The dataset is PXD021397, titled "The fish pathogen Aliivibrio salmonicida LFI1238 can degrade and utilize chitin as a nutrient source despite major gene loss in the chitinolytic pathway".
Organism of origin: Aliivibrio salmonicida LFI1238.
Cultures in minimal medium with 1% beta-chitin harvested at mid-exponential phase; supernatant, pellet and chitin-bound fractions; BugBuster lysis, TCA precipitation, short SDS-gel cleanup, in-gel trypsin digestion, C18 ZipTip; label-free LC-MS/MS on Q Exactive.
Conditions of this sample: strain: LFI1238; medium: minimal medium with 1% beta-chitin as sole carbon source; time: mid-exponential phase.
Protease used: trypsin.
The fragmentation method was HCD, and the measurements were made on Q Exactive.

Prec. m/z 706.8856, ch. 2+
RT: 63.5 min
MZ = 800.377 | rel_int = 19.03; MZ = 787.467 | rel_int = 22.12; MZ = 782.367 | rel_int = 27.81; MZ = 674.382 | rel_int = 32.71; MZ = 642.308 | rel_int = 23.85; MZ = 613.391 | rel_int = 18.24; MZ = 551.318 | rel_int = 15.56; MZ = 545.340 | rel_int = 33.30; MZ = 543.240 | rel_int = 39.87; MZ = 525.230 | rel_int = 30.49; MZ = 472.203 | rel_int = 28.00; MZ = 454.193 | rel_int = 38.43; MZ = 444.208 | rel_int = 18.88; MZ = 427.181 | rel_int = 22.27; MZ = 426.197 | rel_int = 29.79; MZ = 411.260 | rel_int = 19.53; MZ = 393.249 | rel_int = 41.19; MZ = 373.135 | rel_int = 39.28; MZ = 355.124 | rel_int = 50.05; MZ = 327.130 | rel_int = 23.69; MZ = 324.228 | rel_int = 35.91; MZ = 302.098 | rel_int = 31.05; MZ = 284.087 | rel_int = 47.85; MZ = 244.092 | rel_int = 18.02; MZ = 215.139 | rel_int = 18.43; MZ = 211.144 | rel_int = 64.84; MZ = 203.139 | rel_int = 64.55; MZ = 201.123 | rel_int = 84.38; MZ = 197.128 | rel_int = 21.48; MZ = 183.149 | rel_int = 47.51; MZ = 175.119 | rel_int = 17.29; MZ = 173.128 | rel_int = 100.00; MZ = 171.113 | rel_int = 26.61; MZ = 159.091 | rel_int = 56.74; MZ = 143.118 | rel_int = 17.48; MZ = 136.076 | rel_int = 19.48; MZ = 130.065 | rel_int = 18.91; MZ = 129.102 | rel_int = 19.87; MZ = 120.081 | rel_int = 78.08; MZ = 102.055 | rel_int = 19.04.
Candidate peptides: {"EGDAVAVGTPLLSLA": 0.99}
Modifications: none; Calculated mass: 1411.7559 Da; Error: +0.6 ppm; Explained intensity: 41%; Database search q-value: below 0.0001; Taxon: Aliivibrio salmonicida; Neutral mass: 1411.757 Da
Fragment matches: y2 (203.139), y6 (613.391), b3 (302.098), b4 (373.135), b5 (472.203), b6 (543.240), b7 (642.308), b9 (800.377), b3-H2O (284.087), b4-H2O (355.124), b5-H2O (454.193), b6-H2O (525.230), b9-H2O (782.367), a1 (102.055), a5 (444.208), internal GDA (244.092), internal PLL (324.228), internal PLLS (411.260)